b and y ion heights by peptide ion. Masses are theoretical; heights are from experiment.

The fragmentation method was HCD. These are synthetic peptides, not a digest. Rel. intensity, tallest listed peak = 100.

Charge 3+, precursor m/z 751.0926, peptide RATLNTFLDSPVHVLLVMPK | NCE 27
147.113,7 y1
244.166,100 y2
329.188,5 b6²⁺
329.193,5 b3
375.206,24 y3
402.722,6 b7²⁺
459.264,7 b8²⁺
468.789,22 y8²⁺
474.274,5 y4
516.777,5 b9²⁺
518.323,2 y9²⁺
556.320,5 b5
560.293,2 b10²⁺
566.849,20 y10²⁺
587.359,5 y5
610.365,54 y11²⁺
657.368,17 b6
658.354,8 b12²⁺
667.879,3 y12²⁺
700.443,17 y6
724.421,4 y13²⁺
726.883,43 b13²⁺
776.418,45 b14²⁺
799.511,15 y7
804.436,19 b7
832.960,52 b15²⁺
889.502,73 b16²⁺
917.520,8 b8
936.570,17 y8
939.036,61 b17²⁺
1004.556,24 b18²⁺
1032.547,45 b9
1035.638,4 y9
1119.579,20 b10
1132.691,14 y10
1219.723,4 y11
1315.700,16 b12
1334.750,8 y12
1447.834,3 y13

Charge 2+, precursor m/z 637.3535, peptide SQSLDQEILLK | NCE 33
147.113,48 y1
216.098,100 b2
260.197,21 y2
303.130,26 b3
373.281,28 y3
416.214,6 b4
486.365,12 y4
615.408,7 y5
743.466,14 y6
858.493,43 y7
971.577,19 y8
1058.609,58 y9

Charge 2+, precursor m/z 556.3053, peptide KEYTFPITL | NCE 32
132.102,28 y1
233.150,90 y2
258.145,6 b2
335.166,1 b5²⁺
346.234,1 y3
383.692,7 b6²⁺
421.208,7 b3
443.286,12 y4
490.758,5 b8²⁺
522.256,9 b4
669.324,100 b5
766.377,9 b6
879.461,43 b7
980.509,7 b8

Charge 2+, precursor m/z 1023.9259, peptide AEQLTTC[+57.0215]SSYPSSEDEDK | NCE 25
147.113,2 y1
201.087,5 b2
262.140,3 y2
329.146,29 b3
391.182,2 y3
442.230,14 b4
506.209,6 y4
543.277,12 b5
635.252,4 y5
644.325,4 b6
702.267,1 y12²⁺
722.284,6 y6
752.791,1 y13²⁺
803.315,1 y14²⁺
804.356,4 b7
809.316,5 y7
859.857,3 y15²⁺
891.388,4 b8
906.369,100 y8
923.886,10 y16²⁺
978.420,3 b9
988.407,1 y17²⁺
1069.432,20 y9
1141.483,8 b10
1156.464,15 y10
1243.496,24 y11
1403.527,26 y12
1504.574,31 y13
1541.642,1 b14
1605.622,31 y14
1656.669,1 b15
1718.706,9 y15

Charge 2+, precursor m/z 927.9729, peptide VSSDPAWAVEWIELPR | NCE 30
175.119,3 y1
187.108,19 b2
272.172,31 y2
385.256,20 y3
389.167,16 b4
486.219,6 b5
514.298,23 y4
557.257,19 b6
627.382,19 y5
649.848,2 y10²⁺
733.893,17 y12²⁺
743.336,19 b7
813.462,36 y6
814.373,11 b8
913.441,5 b9
942.504,48 y7
1041.573,60 y8
1112.610,100 y9
1298.689,42 y10
1341.647,2 b12
1369.726,14 y11
1466.779,31 y12

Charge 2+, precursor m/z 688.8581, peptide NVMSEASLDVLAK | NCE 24
147.113,10 y1
214.119,60 b2
218.150,11 y2
331.234,7 y3
345.159,22 b3
430.302,2 y4
432.191,4 b4
545.329,4 y5
561.234,4 b5
582.302,17 y11²⁺
658.413,8 y6
745.445,23 y7
816.483,29 y8
945.525,22 y9
947.414,2 b9
1032.557,69 y10
1163.598,100 y11